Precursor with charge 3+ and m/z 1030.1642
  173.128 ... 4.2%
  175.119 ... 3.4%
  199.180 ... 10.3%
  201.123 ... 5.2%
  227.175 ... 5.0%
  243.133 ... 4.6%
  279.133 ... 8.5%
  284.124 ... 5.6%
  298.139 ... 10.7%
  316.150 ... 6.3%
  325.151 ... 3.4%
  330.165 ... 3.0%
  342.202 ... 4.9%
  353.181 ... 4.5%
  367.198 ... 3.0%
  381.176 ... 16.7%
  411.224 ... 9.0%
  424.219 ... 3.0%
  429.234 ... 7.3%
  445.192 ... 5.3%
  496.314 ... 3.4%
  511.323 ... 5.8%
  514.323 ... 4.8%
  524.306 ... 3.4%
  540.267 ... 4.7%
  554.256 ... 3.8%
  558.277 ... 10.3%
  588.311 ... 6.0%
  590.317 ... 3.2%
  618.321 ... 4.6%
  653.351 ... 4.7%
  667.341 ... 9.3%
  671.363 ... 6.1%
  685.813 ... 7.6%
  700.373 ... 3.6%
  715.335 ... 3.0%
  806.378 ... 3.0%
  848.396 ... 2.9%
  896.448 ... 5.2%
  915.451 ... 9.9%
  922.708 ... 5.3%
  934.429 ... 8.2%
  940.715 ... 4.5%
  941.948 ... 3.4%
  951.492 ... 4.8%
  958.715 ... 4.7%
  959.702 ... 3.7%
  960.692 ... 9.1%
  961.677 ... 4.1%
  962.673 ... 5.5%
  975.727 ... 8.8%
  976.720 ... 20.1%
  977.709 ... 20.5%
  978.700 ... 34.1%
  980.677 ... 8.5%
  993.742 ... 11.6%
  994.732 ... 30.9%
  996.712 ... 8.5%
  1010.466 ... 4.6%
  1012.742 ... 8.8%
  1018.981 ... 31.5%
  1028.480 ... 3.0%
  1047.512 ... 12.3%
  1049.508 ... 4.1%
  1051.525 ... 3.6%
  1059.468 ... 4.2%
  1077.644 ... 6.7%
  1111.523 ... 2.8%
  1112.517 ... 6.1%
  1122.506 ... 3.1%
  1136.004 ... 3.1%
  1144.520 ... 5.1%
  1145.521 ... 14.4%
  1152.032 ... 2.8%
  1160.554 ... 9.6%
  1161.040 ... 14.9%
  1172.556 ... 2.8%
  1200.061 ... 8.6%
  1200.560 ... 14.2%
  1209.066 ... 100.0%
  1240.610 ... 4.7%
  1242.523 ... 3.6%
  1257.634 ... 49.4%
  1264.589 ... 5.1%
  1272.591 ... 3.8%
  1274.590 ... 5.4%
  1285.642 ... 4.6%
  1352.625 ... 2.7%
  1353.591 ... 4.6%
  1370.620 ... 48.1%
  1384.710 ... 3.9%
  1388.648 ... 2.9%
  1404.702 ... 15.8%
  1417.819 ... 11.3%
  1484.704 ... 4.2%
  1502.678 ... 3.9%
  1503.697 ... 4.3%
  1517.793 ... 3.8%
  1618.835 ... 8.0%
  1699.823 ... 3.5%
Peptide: unassigned
Measured neutral mass: 3087.471 Da

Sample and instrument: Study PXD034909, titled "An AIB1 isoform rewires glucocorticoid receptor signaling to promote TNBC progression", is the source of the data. Derived from Homo sapiens. Experimental condition: strain: HEK-293T; material: cells; genotype: transient overexpression of murine AIB1 exon 5 skipped isoform (AIB1∆5); time: 24 h after transfection; treatment: pull-down with anti-AIB1 antibody; extract: AIB1 immunoprecipitate. Proteolysis: trypsin. Peptides were fragmented with HCD and the spectra were recorded on Orbitrap Fusion Lumos.